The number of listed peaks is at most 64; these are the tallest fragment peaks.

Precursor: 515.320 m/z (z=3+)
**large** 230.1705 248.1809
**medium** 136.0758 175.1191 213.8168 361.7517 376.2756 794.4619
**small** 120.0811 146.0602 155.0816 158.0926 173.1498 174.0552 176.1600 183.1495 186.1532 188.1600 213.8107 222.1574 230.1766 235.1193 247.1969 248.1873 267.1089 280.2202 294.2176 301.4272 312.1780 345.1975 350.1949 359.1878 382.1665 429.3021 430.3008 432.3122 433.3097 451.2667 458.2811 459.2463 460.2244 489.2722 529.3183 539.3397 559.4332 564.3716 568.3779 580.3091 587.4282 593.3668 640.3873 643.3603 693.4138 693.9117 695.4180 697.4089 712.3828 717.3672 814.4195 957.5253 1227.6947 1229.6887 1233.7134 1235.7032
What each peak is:
- 230.1705: tag ion
- 794.4619: y5+
- 376.2756: y1+
- 136.0758: imm Y
- 294.2176: b1++
- 587.4282: b1+
- 697.4089: y4+
- 539.3397: y2+
- 957.5253: y6+
- 640.3873: y3+
- 559.4332: a1+
Hits:
1) [TMT6plex]-K[TMT6plex]YPGTYK[TMT6plex] (0.99)
PTMs: a TMT 6/10/11-plex tag on the N-terminus, a TMT 6/10/11-plex tag on K1 and a TMT 6/10/11-plex tag on K7
Elemental formula: C65[13C]12H121N12[15N]3O17
Theoretical neutral mass: 1542.9378 Da
Explained intensity: 37%
Bonds covered: 6 of 6
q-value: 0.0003
Protein match: Mitogen-activated protein kinase kinase kinase 13 (Map3k13, Q1HKZ5)
Position in protein: 509-515
Observed mass: 1542.938 Da
Order not shown by the fragments: none
Further peaks fit a co-eluting peptide: [TMT6plex]-DIANSPHELYR, charge 3, m/z 515.27; its peaks: y1+ 175.1191, y3+ 451.2667, b2+ 458.2811, b3+ 529.3183, y4+ 580.3091, b4+ 643.3603, y5+ 717.3672, y6+ 814.4195

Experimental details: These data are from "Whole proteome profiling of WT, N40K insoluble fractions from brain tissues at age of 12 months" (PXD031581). Organism of origin: Mus musculus. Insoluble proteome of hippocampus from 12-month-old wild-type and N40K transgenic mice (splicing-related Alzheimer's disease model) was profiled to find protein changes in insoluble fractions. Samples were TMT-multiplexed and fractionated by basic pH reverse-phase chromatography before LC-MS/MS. The protein sample was treated with trypsin for digestion. Data were collected with HCD fragmentation on Q Exactive HF.